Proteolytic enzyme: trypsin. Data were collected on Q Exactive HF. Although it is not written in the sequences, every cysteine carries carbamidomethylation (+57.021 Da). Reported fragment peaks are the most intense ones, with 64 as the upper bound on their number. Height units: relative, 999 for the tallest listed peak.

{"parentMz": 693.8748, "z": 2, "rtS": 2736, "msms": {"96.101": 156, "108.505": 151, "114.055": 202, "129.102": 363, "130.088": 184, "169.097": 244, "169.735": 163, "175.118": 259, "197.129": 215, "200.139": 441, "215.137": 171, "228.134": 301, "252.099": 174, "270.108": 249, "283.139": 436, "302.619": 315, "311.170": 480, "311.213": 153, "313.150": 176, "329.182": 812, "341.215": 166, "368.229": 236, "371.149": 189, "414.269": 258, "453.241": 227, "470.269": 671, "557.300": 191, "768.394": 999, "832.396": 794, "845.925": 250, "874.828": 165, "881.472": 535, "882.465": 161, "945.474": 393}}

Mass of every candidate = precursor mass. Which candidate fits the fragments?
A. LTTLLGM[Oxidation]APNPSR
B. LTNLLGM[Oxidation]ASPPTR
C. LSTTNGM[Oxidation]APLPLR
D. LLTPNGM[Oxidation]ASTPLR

LTNLLGM[Oxidation]ASPPTR, candidate B. Matches (b and y ions) = 2 for A, 7 for B, 1 for C and 1 for D.

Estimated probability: 99%
Annotation: 175.118 y1, 197.129 b2-H2O, 215.137 b2, 311.170 b3-H2O, 329.182 b3, 341.215 internal-NLL, 453.241 y4-NH3, 470.269 y4, 557.300 y5, 768.394 y8-CH4SO, 832.396 y8, 945.474 y9